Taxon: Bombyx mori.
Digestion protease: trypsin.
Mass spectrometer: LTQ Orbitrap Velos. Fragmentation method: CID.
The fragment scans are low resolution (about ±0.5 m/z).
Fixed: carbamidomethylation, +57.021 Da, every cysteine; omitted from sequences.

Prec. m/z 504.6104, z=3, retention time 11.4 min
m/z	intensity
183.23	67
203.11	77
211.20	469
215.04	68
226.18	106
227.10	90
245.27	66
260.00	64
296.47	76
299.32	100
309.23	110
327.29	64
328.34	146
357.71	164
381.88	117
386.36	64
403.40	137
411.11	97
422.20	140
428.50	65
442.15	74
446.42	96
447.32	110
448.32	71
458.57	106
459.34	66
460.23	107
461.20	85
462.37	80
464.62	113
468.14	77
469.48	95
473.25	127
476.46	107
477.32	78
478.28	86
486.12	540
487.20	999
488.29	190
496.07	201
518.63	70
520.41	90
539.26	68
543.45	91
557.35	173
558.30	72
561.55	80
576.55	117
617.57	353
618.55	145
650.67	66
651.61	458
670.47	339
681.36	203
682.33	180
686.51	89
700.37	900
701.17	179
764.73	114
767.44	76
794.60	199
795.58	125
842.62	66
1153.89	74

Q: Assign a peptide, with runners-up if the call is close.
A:
1. LPSENEPKPPLYK, probability 99%

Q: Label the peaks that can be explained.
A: y(4) = 520.41 | y(5) = 617.57 | y(5)++ = 309.23 | y(7) = 842.62 | y(7)++ = 422.20 | y(8)++ = 486.12 | y(9)++ = 543.45 | y(11)++ = 651.61 | b(2) = 211.20 | b(6) = 670.47 | b(7) = 767.44 | a(2) = 183.23 | y(5) 13C = 618.55

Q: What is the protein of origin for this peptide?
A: 60S ribosomal protein L18a (RpL18A, Q5UAS0), residues 17 to 29.

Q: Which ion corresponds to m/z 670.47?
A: Ion b(6) is the peak at m/z 670.47: the first 6 residues (LPSENE), charge 1+.

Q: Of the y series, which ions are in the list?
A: y4, y5, y7, y8, y9 and y11.